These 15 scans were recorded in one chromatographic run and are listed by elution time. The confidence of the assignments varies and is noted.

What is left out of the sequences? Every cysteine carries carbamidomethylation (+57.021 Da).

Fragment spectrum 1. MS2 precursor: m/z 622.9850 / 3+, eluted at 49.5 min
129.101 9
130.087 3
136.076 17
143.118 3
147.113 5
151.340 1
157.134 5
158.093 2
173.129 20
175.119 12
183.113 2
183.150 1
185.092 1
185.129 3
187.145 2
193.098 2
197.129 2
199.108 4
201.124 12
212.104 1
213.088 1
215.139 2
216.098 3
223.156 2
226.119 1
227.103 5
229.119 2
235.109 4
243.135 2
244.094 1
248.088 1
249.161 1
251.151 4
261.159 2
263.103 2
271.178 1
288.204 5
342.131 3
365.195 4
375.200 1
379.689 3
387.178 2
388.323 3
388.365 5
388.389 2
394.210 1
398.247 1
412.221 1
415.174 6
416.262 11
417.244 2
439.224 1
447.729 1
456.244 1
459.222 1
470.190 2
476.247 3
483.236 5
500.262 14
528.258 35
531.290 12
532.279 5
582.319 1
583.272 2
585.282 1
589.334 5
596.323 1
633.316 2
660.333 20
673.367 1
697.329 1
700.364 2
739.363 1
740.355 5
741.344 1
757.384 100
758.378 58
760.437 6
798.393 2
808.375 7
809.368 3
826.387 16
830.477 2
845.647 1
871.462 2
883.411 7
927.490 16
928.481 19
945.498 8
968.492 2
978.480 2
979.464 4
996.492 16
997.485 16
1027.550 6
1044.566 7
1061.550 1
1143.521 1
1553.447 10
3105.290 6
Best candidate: not identified
Measured neutral mass: 1865.933 Da

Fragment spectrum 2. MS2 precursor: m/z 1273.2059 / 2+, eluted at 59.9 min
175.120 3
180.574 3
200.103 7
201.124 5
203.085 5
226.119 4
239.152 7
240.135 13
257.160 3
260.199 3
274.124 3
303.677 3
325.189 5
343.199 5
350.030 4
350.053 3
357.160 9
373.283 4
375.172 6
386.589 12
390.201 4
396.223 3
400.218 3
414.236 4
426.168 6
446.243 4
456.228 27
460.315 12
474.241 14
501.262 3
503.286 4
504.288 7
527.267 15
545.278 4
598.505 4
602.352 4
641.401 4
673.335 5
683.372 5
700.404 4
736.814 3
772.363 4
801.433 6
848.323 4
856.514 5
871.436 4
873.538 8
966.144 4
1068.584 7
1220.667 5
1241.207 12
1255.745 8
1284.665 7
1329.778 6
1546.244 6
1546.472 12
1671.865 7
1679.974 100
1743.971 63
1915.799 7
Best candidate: MAATVAQKPGLM[Oxidation]GQTAVQTAISILK via the M+1 peak
Chance of being right: 99%
Close rivals: n/a
PTMs: oxidation on M12
Intensity explained: 65%
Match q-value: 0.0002
Measured neutral mass: 2544.397 Da (M+1 peak)
Order not fixed by the main ion series: M1-A2, P9-L11, G13-V17, Q18-I21, L24-K25
Matched peaks:
200.103  internal AQ
201.124  internal TV
203.085  b2
257.160  internal QK
260.199  y2
274.124  b3
343.199  internal AATV
357.160  b4-H2O
373.283  y3
375.172  b4
400.218  internal TVAQ
414.236  internal QTAI
446.243  a5
456.228  b5-H2O
460.315  y4
474.241  b5
527.267  b6-H2O
545.278  b6
673.335  b7
801.433  b8
856.514  y8-NH3
873.538  y8
1068.584  b11
1329.778  y13
1671.865  b17
1679.974  y17-CH4SO
1743.971  y17

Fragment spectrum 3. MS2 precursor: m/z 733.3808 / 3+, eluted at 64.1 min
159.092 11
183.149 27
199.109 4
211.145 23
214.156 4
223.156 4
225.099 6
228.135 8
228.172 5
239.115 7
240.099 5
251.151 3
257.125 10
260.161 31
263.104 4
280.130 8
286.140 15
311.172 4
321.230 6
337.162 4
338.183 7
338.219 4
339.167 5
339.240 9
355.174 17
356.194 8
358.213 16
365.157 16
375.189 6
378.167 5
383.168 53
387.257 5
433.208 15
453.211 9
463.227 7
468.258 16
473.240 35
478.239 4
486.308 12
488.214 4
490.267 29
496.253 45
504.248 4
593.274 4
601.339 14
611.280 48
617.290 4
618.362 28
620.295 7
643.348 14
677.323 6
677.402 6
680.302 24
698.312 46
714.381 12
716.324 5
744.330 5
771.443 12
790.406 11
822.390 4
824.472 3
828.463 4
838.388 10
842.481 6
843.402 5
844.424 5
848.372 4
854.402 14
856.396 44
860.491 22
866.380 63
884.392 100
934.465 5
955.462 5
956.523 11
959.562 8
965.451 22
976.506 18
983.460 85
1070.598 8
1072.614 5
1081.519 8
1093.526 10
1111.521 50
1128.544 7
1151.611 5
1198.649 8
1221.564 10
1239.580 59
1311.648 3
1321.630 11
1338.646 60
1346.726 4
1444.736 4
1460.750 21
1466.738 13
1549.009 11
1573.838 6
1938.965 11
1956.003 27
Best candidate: SASHIDSWVQQVKPIFDK[Acetyl]A
Chance of being right: 90%
Close rivals: n/a
PTMs: acetylation on K18
Precursor mass error: +1.7 ppm
Intensity explained: 75%
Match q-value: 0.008
Measured neutral mass: 2197.121 Da
Order not fixed by the main ion series: S1-H4, P14-F16, K18-A19
Matched peaks:
159.092  Imm-W
183.149  internal PI-CO
211.145  internal PI
223.156  internal HI-CO
225.099  internal SH
228.135  internal VQ
228.172  internal VK
251.151  internal HI
257.125  internal QQ
260.161  y2
263.104  internal FD
286.140  internal DK[Acetyl]
338.183  internal SHI
339.240  internal KPI
355.174  a4
356.194  internal VQQ
358.213  internal PIF
365.157  b4-H2O
375.189  y3
383.168  b4
433.208  internal FDK[Acetyl]
453.211  internal SHID
468.258  a5
473.240  internal PIFD
478.239  b5-H2O
486.308  internal KPIF
488.214  internal DSWV
496.253  b5
504.248  y4-H2O
593.274  b6-H2O
611.280  b6
620.295  b11^2
643.348  internal PIFDK[Acetyl]
680.302  b7-H2O
698.312  b7
714.381  y6-H2O
842.481  y7-H2O
856.396  a8
860.491  y7
866.380  b8-H2O
884.392  b8
955.462  a9
959.562  y8
965.451  b9-H2O
983.460  b9
1070.598  y9-NH3
1111.521  b10
1198.649  y10-NH3
1221.564  b11-H2O
1239.580  b11
1321.630  b12-NH3
1338.646  b12
1466.738  b13
1938.965  b17

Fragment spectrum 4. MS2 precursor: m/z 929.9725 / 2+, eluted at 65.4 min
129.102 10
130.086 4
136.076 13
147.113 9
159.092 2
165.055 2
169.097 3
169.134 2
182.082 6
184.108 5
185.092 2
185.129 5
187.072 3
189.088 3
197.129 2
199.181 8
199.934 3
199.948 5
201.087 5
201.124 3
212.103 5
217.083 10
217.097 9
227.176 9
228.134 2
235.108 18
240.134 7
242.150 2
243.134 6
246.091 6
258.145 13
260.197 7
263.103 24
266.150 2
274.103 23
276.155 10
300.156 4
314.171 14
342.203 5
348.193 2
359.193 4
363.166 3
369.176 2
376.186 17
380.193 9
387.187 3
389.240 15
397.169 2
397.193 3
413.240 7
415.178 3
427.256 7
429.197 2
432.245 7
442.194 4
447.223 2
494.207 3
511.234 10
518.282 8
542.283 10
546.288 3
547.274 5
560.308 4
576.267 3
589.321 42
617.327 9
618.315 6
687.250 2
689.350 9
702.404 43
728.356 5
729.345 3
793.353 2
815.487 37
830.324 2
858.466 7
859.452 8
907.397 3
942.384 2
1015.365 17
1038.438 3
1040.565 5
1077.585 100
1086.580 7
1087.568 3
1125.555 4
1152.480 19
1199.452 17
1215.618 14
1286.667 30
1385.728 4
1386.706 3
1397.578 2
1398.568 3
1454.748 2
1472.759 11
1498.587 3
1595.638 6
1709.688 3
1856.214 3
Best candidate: SEGLSVAENILQAN[Deamidated]GDIK
Chance of being right: 90%
Close rivals: n/a
PTMs: deamidation on N14
Precursor mass error: -0.8 ppm
Intensity explained: 21%
Measured neutral mass: 1857.930 Da
Order not fixed by the main ion series: S1-E2, N9-I10, L11-Q12, G15-D16
Matched peaks:
129.102  y1-H2O
130.086  y1-NH3
147.113  y1
189.088  a2
217.083  b2
260.197  y2
274.103  b3
359.193  a4
369.176  b4-H2O
387.187  b4
432.245  y4
547.274  y5
618.315  y6
728.356  y7-H2O
729.345  y7-NH3
859.452  y8
1086.580  y10
1215.618  y11
1286.667  y12
1385.728  y13
1454.748  y14-H2O
1472.759  y14

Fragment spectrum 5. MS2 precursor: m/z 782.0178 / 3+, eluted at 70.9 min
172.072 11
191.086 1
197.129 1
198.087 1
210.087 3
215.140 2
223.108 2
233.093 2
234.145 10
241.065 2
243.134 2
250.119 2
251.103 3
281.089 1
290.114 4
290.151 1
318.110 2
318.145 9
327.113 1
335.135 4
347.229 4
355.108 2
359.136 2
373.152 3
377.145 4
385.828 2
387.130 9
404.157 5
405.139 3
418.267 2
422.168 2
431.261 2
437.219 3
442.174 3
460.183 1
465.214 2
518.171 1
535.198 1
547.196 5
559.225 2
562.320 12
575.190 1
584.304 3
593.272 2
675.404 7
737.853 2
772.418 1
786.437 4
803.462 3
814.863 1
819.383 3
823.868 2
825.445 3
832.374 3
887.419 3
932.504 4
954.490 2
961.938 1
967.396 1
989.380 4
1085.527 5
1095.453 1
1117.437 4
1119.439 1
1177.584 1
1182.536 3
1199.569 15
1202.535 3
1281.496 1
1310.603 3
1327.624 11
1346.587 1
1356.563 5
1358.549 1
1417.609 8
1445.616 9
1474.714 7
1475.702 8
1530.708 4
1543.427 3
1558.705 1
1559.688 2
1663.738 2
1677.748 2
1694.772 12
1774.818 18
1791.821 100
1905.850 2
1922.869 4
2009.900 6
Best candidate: GNYSMPGYFQNMEQIGSALSK, carrying a sodium ion in place of a proton (+21.982 Da) at an undetermined site
Chance of being right: 90%
Close rivals: n/a
Measured neutral mass: 2343.032 Da
Matched peaks:
172.072  b2
223.108  internal YS-CO
233.093  internal YS-H2O
234.145  y2
251.103  internal YS
318.110  b3-NH3
318.145  internal PGY
335.135  b3
347.229  y3
373.152  internal SMPG
404.157  b4-H2O
405.139  b4-NH3
418.267  y4
422.168  b4
465.214  internal PGYF
535.198  b5-H2O
562.320  y6
593.272  internal PGYFQ
675.404  y7
737.853  y13^2
786.437  y8-NH3
803.462  y8
819.383  y14^2
887.419  y16-H2O^2
954.490  y9
961.938  y17^2
1085.527  y10
1182.536  y11-NH3
1199.569  y11
1310.603  y12-NH3
1327.624  y12
1474.714  y13
1677.748  y15-NH3
1694.772  y15
1774.818  y16-NH3
1791.821  y16
1905.850  y17-NH3
1922.869  y17
2009.900  y18

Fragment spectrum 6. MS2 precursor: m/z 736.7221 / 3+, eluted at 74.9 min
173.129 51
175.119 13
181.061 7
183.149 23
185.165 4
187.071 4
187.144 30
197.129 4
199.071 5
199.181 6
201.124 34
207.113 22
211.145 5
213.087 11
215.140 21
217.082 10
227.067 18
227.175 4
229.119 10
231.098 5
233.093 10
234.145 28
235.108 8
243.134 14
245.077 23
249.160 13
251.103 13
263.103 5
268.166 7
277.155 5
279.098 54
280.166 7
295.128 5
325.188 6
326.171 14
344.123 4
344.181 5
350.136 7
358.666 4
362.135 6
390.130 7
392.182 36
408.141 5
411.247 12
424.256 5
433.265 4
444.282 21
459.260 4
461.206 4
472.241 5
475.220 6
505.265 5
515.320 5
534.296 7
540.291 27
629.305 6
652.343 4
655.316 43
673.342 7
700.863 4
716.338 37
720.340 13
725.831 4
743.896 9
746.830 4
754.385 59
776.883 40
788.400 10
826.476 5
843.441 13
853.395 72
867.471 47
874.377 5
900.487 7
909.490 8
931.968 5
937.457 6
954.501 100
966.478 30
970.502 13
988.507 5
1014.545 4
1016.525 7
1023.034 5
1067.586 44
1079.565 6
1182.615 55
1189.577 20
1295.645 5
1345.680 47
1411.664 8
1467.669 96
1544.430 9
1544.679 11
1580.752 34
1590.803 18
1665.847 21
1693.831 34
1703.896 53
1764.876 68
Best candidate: YDLIISSNPSLPEIIAPISK + a calcium ion in place of two protons (+37.947 Da) (site open)
Chance of being right: 90%
Close rivals: n/a
Measured neutral mass: 2207.144 Da
Matched peaks:
234.145  y2
249.160  y5-H2O^2
251.103  a2
279.098  b2
392.182  b3
444.282  y4
505.265  b4
515.320  y5
843.441  y16-H2O^2
988.507  y9-NH3
1467.669  b13
1580.752  b14
1590.803  y15
1665.847  a15
1693.831  b15
1703.896  y16
1764.876  b16

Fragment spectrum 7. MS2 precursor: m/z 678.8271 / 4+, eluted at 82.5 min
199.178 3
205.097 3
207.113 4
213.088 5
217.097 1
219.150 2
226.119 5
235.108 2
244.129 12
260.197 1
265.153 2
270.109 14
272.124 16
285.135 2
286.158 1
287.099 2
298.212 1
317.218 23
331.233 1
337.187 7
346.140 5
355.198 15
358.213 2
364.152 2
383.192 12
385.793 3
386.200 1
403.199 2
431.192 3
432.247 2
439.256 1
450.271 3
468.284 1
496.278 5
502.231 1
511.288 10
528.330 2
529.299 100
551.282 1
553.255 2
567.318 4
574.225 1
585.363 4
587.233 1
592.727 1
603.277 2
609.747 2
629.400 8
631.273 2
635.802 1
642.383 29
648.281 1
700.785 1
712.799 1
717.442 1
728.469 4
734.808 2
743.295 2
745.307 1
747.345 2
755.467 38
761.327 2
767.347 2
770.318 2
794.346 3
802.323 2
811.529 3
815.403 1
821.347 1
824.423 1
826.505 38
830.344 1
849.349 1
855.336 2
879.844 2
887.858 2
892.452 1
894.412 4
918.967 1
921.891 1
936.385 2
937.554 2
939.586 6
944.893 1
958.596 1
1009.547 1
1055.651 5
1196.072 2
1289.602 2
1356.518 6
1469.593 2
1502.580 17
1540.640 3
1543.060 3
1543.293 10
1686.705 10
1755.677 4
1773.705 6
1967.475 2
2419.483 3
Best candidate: DGVFSEFFHVNDADGNLALIPDGIK with a sodium ion in place of a proton (+21.982 Da); the site is not settled
Chance of being right: 40%
Close rivals: n/a
Measured neutral mass: 2711.279 Da
Matched peaks:
207.113  internal FS-CO
213.088  internal PD
217.097  internal FS-H2O
235.108  internal FS
244.129  a3
260.197  y2
265.153  y5^2
270.109  internal PDG
272.124  b3
285.135  internal FH
287.099  internal DGN
298.212  internal LAL
317.218  y3
346.140  internal FSE-H2O
364.152  internal FSE
383.192  internal IPDG
432.247  y4
439.256  internal LIPD
511.288  y5-H2O
529.299  y5
642.383  y6
755.467  y7
815.403  y16-NH3^2
826.505  y8
830.344  b15^2
892.452  y17^2
939.586  y9
1773.705  b16

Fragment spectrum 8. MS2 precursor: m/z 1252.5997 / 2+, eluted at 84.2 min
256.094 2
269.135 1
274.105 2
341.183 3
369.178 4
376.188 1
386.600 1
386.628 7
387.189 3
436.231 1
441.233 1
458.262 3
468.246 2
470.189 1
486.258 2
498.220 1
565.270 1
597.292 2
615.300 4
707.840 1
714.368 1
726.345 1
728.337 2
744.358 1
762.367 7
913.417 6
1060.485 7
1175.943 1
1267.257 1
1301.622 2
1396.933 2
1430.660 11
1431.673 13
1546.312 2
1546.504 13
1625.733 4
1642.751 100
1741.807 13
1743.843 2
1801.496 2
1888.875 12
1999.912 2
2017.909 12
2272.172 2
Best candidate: N[Deamidated]GTLVEFVPDEQIFGQYEFNR via the M+1 peak
Chance of being right: 90%
Close rivals: n/a
PTMs: deamidation on N1
Intensity explained: 84%
Measured neutral mass: 2503.185 Da (M+1 peak)
Order not fixed by the main ion series: N1-T3, P9-D10, Q12-I13, G15-Q16, F19-R21
Matched peaks:
256.094  b3-H2O
274.105  b3
369.178  b4-H2O
376.188  internal VEF
387.189  b4
436.231  y3
458.262  a5
468.246  b5-H2O
470.189  internal PDEQ
486.258  b5
565.270  y4
597.292  b6-H2O
615.300  b6
728.337  y5
744.358  b7-H2O
762.367  b7
913.417  y7
1060.485  y8
1301.622  y10
1430.660  y11
1431.673  y11 isotope
1625.733  y13-NH3
1642.751  y13
1741.807  y14
1888.875  y15
1999.912  y16-H2O
2017.909  y16

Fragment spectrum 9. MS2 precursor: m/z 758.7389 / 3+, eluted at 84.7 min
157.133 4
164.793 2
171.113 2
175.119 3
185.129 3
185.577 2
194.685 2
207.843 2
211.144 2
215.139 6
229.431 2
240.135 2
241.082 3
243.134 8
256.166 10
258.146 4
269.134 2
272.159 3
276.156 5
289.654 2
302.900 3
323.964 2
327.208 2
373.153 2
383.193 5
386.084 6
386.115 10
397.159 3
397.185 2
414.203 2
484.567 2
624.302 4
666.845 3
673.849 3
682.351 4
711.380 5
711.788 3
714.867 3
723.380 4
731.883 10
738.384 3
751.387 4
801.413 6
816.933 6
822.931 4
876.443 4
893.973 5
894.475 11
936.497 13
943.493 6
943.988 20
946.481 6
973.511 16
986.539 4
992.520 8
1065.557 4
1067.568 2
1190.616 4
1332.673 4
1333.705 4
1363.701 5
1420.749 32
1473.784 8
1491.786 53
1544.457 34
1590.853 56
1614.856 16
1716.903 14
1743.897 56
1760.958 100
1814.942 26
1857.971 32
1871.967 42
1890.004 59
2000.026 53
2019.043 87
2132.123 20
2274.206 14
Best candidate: unidentified
Measured neutral mass: 2273.195 Da

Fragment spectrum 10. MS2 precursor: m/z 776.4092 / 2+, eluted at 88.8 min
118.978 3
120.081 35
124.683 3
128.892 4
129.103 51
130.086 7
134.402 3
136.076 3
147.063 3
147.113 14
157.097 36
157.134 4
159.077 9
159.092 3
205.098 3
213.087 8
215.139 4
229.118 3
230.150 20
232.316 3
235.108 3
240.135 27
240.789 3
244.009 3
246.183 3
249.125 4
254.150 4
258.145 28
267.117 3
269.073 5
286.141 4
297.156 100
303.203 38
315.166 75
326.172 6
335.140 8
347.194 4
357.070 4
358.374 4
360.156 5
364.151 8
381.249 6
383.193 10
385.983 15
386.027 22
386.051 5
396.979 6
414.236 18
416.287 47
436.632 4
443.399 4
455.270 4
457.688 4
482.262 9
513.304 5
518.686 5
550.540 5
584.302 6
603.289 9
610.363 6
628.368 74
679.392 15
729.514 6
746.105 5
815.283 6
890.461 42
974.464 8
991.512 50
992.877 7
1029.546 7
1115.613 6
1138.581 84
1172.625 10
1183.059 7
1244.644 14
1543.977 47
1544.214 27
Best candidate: [Carbamyl]-ITGVFTDFPDIGVK
Chance of being right: 90%
Close rivals: n/a
PTMs: carbamylation on the N-terminus
Precursor mass error: +3.7 ppm
Intensity explained: 71%
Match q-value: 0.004
Measured neutral mass: 1550.804 Da
Order not fixed by the main ion series: D7-F8, P9-D10
Matched peaks:
120.081  Imm-F
129.103  a1
130.086  y1-NH3
147.113  y1
157.097  b1
159.077  internal TG
213.087  internal PD
229.118  internal DI
230.150  a2
240.135  b2-H2O
246.183  y2
249.125  internal FT
258.145  b2
286.141  internal DIG
297.156  b3-H2O
303.203  y3
315.166  b3
326.172  internal PDI
360.156  internal DFP
364.151  internal FTD
383.193  internal PDIG
414.236  b4
416.287  y4
482.262  internal PDIGV
513.304  y5-H2O
610.363  y6-H2O
628.368  y6
890.461  y8
991.512  y9
1138.581  y10

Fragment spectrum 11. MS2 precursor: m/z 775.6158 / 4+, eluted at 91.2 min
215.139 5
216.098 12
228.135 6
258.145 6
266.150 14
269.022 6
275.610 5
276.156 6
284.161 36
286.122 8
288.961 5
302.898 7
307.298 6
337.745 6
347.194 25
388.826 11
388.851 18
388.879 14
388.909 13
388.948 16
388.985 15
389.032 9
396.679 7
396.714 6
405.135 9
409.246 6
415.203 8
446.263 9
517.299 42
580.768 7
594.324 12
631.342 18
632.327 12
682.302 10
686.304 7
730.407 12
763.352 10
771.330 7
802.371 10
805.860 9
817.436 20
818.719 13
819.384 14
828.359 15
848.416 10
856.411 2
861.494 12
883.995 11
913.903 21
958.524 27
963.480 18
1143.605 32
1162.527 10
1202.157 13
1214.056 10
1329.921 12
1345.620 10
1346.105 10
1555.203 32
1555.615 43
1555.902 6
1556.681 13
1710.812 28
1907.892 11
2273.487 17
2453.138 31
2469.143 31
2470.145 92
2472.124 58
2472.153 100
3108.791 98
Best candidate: SGAPVSMPGMMETILNLGLTDESVNGLAEK with a calcium ion in place of two protons (+37.947 Da); the site is not settled
Chance of being right: 40%
Close rivals: n/a
Measured neutral mass: 3098.434 Da
Matched peaks:
216.098  b3
258.145  y2-H2O
266.150  internal PVS-H2O
276.156  y2
284.161  internal PVS
286.122  internal MPG
347.194  y3
415.203  internal PVSM
517.299  y5
631.342  y6
730.407  y7
817.436  y8
1710.812  y16
1907.892  y18-NH3
2453.138  y23-NH3
2469.143  b24
2470.145  y23

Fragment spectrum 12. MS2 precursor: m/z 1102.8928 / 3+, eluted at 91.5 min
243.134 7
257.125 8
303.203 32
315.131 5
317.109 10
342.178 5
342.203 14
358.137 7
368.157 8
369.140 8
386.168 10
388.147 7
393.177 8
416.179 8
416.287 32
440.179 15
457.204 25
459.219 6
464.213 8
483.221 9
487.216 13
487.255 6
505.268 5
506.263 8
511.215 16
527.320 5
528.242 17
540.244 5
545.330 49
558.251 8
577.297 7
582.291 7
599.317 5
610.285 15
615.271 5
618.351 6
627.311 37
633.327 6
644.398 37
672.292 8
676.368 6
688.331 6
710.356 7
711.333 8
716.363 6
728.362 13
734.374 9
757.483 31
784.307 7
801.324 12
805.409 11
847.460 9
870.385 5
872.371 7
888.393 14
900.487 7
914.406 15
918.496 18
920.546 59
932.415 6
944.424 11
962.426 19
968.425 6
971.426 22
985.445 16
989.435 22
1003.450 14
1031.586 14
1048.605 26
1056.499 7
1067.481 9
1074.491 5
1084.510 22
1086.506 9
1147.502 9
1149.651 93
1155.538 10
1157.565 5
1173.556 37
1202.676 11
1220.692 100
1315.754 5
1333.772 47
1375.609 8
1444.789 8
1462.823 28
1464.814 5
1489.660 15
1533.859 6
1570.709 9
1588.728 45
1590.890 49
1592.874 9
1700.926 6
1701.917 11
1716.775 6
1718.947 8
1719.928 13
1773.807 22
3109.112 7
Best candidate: AVN[Deamidated]GANVTCTIASDNVQGAELATQYLVELVGK
Chance of being right: 65%
Close rivals: AVNGAN[Deamidated]VTCTIASDNVQGAELATQYLVELVGK (30%)
Localization is not certain.
Measured neutral mass: 3305.657 Da
Matched peaks for the first candidate:
243.134  internal EL
257.125  internal QGA
303.203  y3
317.109  internal SDN
342.178  internal NVQ
342.203  internal LVE
358.137  internal N[Deamidated]GAN
386.168  internal QGAE
388.147  internal ASDN
393.177  internal TQY
416.179  internal SDNV
416.287  y4
457.204  internal DNVQ
464.213  internal ATQY
505.268  internal YLVE
506.263  internal TQYL
511.215  b6-NH3
527.320  y5-H2O
528.242  b6
545.330  y5
599.317  a7
610.285  b7-NH3
627.311  b7
644.398  y6
711.333  b8-NH3
728.362  b8
757.483  y7
870.385  b9-H2O
888.393  b9
920.546  y8
971.426  b10-H2O
989.435  b10
1031.586  y9-NH3
1048.605  y9
1084.510  b11-H2O
1149.651  y10
1155.538  b12-H2O
1173.556  b12
1202.676  y11-H2O
1220.692  y11
1315.754  y12-H2O
1333.772  y12
1375.609  b14
1462.823  y13
1489.660  b15
1533.859  y14
1570.709  b16-H2O
1588.728  b16
1700.926  y16-H2O
1701.917  y16-NH3
1716.775  b17
1718.947  y16
1773.807  b18

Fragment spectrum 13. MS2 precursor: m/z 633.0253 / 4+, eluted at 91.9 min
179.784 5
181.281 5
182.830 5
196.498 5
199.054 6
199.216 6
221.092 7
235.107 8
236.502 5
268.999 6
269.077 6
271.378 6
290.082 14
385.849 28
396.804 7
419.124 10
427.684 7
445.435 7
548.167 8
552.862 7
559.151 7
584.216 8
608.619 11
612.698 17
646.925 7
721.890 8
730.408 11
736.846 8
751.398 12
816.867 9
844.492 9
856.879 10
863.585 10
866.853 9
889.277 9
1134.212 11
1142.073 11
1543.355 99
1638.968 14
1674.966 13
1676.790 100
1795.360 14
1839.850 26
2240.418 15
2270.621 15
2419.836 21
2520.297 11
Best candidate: CEEEAAYGFELLAQEFEQSIK + a calcium ion in place of two protons (+37.947 Da) (site open)
Chance of being right: 40%
Close rivals: n/a
Measured neutral mass: 2528.072 Da
Matched peaks:
290.082  b2
419.124  b3
548.167  b4
736.846  y12^2
751.398  y6
1676.790  y14
1839.850  y15

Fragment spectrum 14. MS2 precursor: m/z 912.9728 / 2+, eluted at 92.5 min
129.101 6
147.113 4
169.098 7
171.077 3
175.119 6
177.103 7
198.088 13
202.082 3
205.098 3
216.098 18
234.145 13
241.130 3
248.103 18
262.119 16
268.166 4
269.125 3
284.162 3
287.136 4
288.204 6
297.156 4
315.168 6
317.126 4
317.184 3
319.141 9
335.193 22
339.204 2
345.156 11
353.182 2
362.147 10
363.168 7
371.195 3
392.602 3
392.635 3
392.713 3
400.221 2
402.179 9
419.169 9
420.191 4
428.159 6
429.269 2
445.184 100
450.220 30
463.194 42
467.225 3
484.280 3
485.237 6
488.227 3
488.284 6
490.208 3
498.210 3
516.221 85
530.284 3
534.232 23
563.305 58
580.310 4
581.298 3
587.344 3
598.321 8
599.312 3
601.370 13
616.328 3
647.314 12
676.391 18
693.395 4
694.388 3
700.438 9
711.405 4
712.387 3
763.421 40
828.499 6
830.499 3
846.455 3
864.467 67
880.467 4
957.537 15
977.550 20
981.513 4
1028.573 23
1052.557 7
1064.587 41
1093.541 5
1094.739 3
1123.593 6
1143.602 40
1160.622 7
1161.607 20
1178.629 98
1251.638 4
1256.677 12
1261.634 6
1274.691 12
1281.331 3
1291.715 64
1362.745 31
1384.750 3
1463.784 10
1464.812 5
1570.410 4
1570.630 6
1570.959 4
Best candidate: [Carbamyl]-GFNTAINSLTSILDTSK
Chance of being right: 45%
Close rivals: [Carbamyl]-GFNTAINSITSILDTSK (45%)
Leucine and isoleucine cannot be told apart here.
Measured neutral mass: 1823.931 Da
Matched peaks for the first candidate:
129.101  y1-H2O
147.113  y1
198.088  internal NT-H2O
202.082  internal NS
216.098  internal NT
234.145  y2
248.103  b2
262.119  internal FN
269.125  internal NTA-H2O
287.136  internal NTA
297.156  internal INS-H2O
315.168  internal INS
317.184  y3-H2O
335.193  y3
345.156  internal FNT-H2O
362.147  b3
363.168  internal FNT
400.221  internal NTAI
445.184  b4-H2O
450.220  y4
463.194  b4
516.221  b5-H2O
534.232  b5
563.305  y5
647.314  b6
676.391  y6
763.421  y7
846.455  y8-H2O
864.467  y8
977.550  y9
1064.587  y10
1160.622  y11-H2O
1161.607  y11-NH3
1178.629  y11
1274.691  y12-NH3
1291.715  y12
1362.745  y13

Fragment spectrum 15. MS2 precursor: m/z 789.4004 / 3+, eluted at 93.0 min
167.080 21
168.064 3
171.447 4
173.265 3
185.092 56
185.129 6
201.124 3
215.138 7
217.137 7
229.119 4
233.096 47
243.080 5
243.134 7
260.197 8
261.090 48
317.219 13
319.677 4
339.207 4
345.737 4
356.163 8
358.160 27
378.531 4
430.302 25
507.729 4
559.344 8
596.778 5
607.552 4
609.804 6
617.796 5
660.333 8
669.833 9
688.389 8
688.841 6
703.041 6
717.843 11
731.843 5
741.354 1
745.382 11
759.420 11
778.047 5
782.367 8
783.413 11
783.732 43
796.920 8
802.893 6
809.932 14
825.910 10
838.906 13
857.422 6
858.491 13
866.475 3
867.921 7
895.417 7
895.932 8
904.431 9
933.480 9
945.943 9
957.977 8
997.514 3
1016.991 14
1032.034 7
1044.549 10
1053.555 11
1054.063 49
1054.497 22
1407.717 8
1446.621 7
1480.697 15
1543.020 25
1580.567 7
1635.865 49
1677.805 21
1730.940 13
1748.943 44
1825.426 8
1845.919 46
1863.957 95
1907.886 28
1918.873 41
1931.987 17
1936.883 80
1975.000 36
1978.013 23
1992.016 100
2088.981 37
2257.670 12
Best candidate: unassigned
Measured neutral mass: 2365.179 Da

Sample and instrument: Recorded for this sample: organism: Treponema phagedenis; material: cell pellet. Digestion protease: trypsin. Recorded on Q Exactive.